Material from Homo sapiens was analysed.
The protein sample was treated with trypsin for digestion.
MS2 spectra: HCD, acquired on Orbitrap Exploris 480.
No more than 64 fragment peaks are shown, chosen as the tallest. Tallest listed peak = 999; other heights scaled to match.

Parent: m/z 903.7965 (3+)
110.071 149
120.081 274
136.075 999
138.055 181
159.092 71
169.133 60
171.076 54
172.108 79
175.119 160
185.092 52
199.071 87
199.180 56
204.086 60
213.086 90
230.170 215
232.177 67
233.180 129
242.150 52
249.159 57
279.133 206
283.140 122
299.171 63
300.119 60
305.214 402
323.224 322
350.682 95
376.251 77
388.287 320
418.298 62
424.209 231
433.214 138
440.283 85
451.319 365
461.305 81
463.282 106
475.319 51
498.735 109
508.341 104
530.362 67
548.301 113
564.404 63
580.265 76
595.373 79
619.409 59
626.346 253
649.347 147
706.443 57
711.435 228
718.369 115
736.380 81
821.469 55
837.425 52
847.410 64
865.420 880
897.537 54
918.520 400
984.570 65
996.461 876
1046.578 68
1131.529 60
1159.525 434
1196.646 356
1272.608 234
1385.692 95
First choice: (tmtpro)-GGETSEMYLIQPDSSVK(tmtpro)PY
Certainty: firm
Could also be: -
Formula: C108[13C]14H191N23[15N]4O39S
Monoisotopic mass: 2708.3864 Da
Precursor mass error: -6.9 ppm
Intensity explained: 58%
Bonds covered: 13 of 18
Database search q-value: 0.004
Protein's organism: Homo sapiens
Measured neutral mass: 2708.368 Da
Residues the ladder does not order: G1-E3, P12-D13, S15-V16, P18-Y19
Peak labels: 136.075 (Y immonium); 185.092 (internal PD-CO); 213.086 (internal PD); 242.150 (internal IQ); 279.133 (y2); 300.119 (internal PDS); 305.214 (intact tag); 530.362 (internal K(tmtpro)P); 548.301 (b3); 619.409 (internal SVK(tmtpro)); 649.347 (b4); 706.443 (internal SSVK(tmtpro)); 711.435 (y3); 718.369 (b5-H2O); 736.380 (b5); 837.425 (a6); 847.410 (b6-H2O); 865.420 (b6); 897.537 (y5); 918.520 (internal PDSSVK(tmtpro)); 984.570 (y6); 996.461 (b7); 1131.529 (a8); 1159.525 (b8); 1196.646 (y8); 1272.608 (b9); 1385.692 (b10)